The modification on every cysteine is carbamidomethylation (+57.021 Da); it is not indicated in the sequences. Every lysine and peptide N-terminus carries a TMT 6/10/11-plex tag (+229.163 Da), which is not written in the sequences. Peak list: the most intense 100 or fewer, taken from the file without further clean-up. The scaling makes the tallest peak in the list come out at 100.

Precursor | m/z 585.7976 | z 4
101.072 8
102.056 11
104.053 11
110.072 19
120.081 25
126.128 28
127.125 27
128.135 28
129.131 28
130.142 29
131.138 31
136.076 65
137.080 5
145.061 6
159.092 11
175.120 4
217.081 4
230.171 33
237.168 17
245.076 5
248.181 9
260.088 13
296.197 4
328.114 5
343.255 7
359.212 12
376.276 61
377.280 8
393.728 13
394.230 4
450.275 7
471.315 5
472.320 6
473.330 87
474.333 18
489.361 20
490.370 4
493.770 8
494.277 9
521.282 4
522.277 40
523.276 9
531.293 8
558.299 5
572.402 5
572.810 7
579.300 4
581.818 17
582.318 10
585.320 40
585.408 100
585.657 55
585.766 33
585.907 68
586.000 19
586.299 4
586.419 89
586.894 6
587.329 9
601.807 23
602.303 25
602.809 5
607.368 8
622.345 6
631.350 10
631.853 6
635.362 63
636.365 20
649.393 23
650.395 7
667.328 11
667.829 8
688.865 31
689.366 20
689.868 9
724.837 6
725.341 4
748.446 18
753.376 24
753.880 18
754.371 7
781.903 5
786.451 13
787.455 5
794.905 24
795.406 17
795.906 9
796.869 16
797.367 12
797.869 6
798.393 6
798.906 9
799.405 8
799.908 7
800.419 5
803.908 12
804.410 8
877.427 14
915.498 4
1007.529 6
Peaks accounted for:
376.276 y1
489.361 y2
649.393 y3
786.451 y4
393.728 y4²⁺
915.498 y5
493.770 y6²⁺
601.807 y8²⁺
667.328 y9²⁺
724.837 y10²⁺
796.869 y12²⁺
359.212 b1
522.277 b2
635.362 b3
748.446 b4
1007.529 b7
607.368 a3
145.061 internal SG
217.081 internal SE
260.088 internal SGD
102.056 immonium E
104.053 immonium M
110.072 immonium H
136.076 immonium Y
230.171 tag ion
126.128 tag reporter
127.125 tag reporter
128.135 tag reporter
129.131 tag reporter
130.142 tag reporter
131.138 tag reporter
137.080 immonium Y M+1
377.280 y1 M+1
394.230 y4²⁺ M+1
523.276 b2 M+1
602.303 y8²⁺ M+1
602.809 y8²⁺ M+2
636.365 b3 M+1
650.395 y3 M+1
667.829 y9²⁺ M+1
725.341 y10²⁺ M+1
787.455 y4 M+1
797.367 y12²⁺ M+1
797.869 y12²⁺ M+2
Suggested sequence: EYLLSGDMSEAEHCLK
Reliability: 0.99
Modified residues: only the fixed ones
Formula: C95[13C]8H164N22[15N]2O33S2
Monoisotopic mass: 2339.1543 Da
Precursor mass error: +3.0 ppm
Matched intensity: 45%
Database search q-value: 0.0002
From protein: Programmed cell death protein 4 (Pdcd4, Q9JID1)
Location: 337-352
Protein's organism: Rattus norvegicus
Measured neutral mass: 2339.161 Da
Stretches of unproven order: S5-G6, S9-E10

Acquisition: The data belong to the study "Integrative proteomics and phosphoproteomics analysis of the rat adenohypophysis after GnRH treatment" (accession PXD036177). The sample material stems from Rattus norvegicus. Sample conditions: material: adenohypophysis; multiplexed conditions: negative control and GnRH (gonadorelin) treated. Enzyme: trypsin. Mass spectrometer: Q Exactive HF. Fragmentation method: HCD.